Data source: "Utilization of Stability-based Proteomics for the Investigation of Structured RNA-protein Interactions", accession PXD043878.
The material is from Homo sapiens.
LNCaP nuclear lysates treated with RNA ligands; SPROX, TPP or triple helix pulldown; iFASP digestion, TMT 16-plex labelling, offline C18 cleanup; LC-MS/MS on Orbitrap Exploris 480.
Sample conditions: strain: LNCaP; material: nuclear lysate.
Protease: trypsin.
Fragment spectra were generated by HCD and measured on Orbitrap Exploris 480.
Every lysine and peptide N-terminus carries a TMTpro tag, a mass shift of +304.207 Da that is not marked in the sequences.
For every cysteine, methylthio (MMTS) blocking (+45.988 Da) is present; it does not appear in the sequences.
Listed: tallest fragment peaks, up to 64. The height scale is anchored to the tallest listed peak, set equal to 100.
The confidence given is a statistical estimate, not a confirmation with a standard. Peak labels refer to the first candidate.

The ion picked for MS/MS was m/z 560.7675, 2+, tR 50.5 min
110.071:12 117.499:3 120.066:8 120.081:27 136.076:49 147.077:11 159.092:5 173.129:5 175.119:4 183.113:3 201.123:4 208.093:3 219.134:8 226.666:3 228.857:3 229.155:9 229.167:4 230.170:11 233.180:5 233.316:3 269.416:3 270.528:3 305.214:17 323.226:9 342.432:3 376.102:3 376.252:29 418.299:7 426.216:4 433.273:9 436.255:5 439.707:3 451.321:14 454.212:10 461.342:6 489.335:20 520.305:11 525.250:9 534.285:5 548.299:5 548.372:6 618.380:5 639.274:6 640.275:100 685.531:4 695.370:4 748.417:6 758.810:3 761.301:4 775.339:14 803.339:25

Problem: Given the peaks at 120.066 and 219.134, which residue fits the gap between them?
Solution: Here the gap is 99.068, a match for valine (V) with its residue mass of 99.068.

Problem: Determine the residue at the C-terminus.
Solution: Residue: threonine (T).

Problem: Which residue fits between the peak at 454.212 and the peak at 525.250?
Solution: A residue mass of 71.037, that of alanine (A), matches the observed gap of 71.038.

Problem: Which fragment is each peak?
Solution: 120.07 y1 +T, 219.13 y2 +V, 454.21 b1 +C, 525.25 b2 +A, 640.28 b3 +D, 803.34 b4 +Y, 201.12 y2-H2O, 426.22 a1, 136.08 imm. Y, 305.21 cleaved tag

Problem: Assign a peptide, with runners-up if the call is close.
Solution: {"CADYVVT": 0.98}